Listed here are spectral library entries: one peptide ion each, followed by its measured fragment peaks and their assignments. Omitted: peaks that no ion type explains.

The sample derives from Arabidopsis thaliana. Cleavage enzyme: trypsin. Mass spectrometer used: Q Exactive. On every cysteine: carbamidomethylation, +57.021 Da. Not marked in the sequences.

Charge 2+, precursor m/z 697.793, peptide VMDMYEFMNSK
104.0529, 190 "immonium M"
120.0805, 515 "immonium F"
129.1022, 383 "y1-H2O"
136.0755, 779 "immonium Y"
203.1205, 999 "a2"
231.1154, 265 "b2"
346.1414, 479 "b3"
348.1872, 256 "y3"
479.2263, 282 "y4"
626.2913, 333 "y5"
755.3320, 231 "y6"
918.3988, 390 "y7"
1164.4656, 501 "y9"
Match confidence: secure

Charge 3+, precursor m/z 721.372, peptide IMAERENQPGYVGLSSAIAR
175.1188, 96 "y1"
217.1357, 186 "a2"
226.1184, 47 "int(QP)"
245.1326, 75 "b2"
318.1447, 117 "int(PGY)"
486.7313, 44 "b8++"
517.3090, 133 "y5"
563.7687, 73 "b10++"
604.3403, 293 "y6"
717.4266, 108 "y7"
774.4470, 999 "y8"
873.5131, 397 "y9"
959.4861, 145 "y18++"
959.9937, 216 "y18++ isotope"
972.4532, 383 "b8"
1036.5803, 86 "y10"
1093.5940, 40 "y11"
1126.5331, 164 "b10"
1190.6510, 161 "y12"
1289.5894, 110 "b11"
Match confidence: secure

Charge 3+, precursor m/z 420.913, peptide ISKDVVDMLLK
104.0533, 94 "immonium M"
129.1023, 999 "y1-H2O"
130.0865, 139 "y1-NH3"
147.1128, 358 "y1"
173.1282, 73 "a2"
260.1966, 357 "y2"
313.1499, 62 "int(SKD-H2O)"
331.1611, 165 "int(SKD)"
360.1584, 270 "int(DML)"
373.2813, 203 "y3"
430.2296, 104 "int(SKDV)"
444.2469, 120 "b4"
504.3200, 233 "y4"
515.3170, 89 "a5"
530.8051, 80 "y9++"
543.3149, 295 "b5"
574.3247, 200 "y10++"
619.3486, 605 "y5"
718.4177, 226 "y6"
817.4905, 124 "y7"
888.4433, 58 "b8"
932.5112, 485 "y8"
Match confidence: secure